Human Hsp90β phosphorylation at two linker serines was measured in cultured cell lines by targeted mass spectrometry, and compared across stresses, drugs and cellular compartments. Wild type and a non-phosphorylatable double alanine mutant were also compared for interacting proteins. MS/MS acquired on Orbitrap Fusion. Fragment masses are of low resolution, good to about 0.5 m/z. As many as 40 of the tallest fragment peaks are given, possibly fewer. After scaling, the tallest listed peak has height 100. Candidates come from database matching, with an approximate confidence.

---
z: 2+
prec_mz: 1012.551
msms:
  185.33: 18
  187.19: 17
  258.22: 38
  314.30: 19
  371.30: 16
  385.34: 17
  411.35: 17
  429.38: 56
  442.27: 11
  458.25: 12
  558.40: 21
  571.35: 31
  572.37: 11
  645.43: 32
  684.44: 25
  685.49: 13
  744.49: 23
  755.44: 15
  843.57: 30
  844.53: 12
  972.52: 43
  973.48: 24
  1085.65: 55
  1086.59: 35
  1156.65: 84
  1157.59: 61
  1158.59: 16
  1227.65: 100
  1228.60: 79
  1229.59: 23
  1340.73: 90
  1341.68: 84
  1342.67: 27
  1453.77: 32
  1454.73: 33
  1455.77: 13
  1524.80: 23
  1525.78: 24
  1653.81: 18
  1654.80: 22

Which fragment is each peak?
y_1: 185.33
b_2: 187.19
b_3: 258.22
y_2-18: 314.30
b_4: 371.30
y_3-18: 411.35
y_3: 429.38
y_4: 558.40
b_6: 571.35
b_6 13C: 572.37
y_5: 645.43
b_7: 684.44
b_7 13C: 685.49
y_6: 744.49
y_7: 843.57
y_7 13C: 844.53
y_8: 972.52
y_8 13C: 973.48
y_9: 1085.65
y_9 13C: 1086.59
y_10: 1156.65
y_10 13C: 1157.59
y_11: 1227.65
y_11 13C: 1228.60
y_12: 1340.73
y_12 13C: 1341.68
y_13: 1453.77
y_13 13C: 1454.73
y_14: 1524.80
y_14 13C: 1525.78
y_15: 1653.81
y_15 13C: 1654.80

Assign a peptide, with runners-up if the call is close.
#1 GEAIEAILAALEVVSEPFR(+10): 0.99

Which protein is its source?
26S proteasome non-ATPase regulatory subunit 2 (PSMD2, Q13200), residues 570 to 588.